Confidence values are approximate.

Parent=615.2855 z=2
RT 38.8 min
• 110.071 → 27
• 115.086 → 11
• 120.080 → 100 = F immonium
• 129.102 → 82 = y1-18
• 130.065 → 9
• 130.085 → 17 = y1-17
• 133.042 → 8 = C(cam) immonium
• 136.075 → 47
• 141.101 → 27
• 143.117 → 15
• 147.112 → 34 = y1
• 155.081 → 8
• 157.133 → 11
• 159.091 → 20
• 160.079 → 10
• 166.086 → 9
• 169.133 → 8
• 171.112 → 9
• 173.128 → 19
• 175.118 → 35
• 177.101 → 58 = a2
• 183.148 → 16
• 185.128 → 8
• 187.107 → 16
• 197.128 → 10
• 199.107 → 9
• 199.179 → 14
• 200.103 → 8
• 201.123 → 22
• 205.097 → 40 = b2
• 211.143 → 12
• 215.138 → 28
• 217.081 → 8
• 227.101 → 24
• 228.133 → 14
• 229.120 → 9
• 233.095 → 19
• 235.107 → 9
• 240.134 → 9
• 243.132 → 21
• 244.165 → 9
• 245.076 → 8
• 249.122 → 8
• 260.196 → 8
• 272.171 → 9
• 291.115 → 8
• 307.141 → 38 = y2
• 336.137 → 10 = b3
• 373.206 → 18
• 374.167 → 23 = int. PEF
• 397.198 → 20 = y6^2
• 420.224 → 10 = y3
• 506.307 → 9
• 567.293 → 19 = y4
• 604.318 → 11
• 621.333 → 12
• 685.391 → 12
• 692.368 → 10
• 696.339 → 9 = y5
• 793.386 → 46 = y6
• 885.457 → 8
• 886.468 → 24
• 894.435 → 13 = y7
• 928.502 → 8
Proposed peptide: GFMTPEFIC[Carbamidomethyl]K (near certain, 99%)
Modifications: carbamidomethylation on C9
Matched intensity: 44%
Residues whose order the peaks leave open: G1-F2

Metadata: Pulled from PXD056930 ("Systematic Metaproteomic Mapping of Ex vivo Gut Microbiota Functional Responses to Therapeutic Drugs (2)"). Conditions of this sample: organism: human gut metagenome; material: feces (ex vivo cultured gut microbiota). Digest: trypsin. The fragmentation method was HCD, and the measurements were made on Orbitrap Exploris 480.